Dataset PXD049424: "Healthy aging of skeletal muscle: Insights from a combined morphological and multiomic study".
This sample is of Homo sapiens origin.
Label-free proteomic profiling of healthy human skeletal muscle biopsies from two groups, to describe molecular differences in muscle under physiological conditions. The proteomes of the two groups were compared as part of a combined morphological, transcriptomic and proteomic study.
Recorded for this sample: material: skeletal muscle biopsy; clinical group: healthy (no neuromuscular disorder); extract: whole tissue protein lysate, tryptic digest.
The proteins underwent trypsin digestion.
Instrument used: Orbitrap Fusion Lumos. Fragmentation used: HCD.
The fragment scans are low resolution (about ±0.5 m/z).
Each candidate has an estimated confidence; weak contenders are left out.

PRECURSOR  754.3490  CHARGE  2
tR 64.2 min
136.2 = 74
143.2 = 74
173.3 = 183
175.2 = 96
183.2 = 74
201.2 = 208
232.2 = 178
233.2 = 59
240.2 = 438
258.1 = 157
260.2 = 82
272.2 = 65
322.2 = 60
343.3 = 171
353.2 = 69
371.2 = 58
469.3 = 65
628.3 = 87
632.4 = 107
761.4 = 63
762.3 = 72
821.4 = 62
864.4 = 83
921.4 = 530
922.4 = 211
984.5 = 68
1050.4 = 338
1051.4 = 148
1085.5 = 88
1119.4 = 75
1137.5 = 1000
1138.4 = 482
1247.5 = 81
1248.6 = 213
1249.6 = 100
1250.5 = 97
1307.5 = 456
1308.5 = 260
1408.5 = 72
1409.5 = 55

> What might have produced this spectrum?
VTGLSEGCEYFFR
How sure: very strong

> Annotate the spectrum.
ion	m/z
y9	1137.5
y7	921.4
y9 isotope	1138.4
y11	1307.5
b3-H2O	240.2
y8	1050.4
y11 isotope	1308.5
y7 isotope	922.4
b2	201.2
a2	173.3
a4	343.3
b3	258.1
y8 isotope	1051.4
y4	632.4
y1	175.2
y6	864.4
y9-H2O	1119.4
b2-H2O	183.2
Imm-Y	136.2
y12	1408.5
b4-H2O	353.2
y3	469.3
y5	761.4
y2	322.2
b4	371.2
y12 isotope	1409.5

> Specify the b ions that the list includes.
b2, b3 and b4.

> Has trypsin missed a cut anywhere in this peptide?
It has none.